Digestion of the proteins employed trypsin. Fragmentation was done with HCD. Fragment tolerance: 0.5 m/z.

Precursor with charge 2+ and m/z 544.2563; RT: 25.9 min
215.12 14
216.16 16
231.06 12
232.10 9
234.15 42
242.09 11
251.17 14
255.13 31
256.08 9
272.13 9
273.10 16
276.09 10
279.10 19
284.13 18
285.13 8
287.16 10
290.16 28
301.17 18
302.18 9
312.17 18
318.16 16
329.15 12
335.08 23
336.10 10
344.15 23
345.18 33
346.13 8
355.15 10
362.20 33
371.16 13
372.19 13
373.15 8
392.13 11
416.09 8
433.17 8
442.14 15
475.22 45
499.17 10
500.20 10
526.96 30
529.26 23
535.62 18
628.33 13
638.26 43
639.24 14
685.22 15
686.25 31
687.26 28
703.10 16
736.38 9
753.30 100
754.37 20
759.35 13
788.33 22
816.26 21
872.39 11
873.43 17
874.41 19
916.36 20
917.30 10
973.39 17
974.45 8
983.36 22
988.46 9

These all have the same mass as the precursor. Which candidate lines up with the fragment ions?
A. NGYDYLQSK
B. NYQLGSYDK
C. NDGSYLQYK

Chosen: A (NGYDYLQSK).

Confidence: 99%
Assignments: y2 = 234.15, b3 = 335.08, y3-H2O = 344.15, y3 = 362.20, b4-NH3 = 433.17, y4 = 475.22, y5 = 638.26, y5 iso1 = 639.24, y6 = 753.30, y6 iso1 = 754.37, y7 = 916.36, y7 iso1 = 917.30, y8 = 973.39, y8 iso1 = 974.45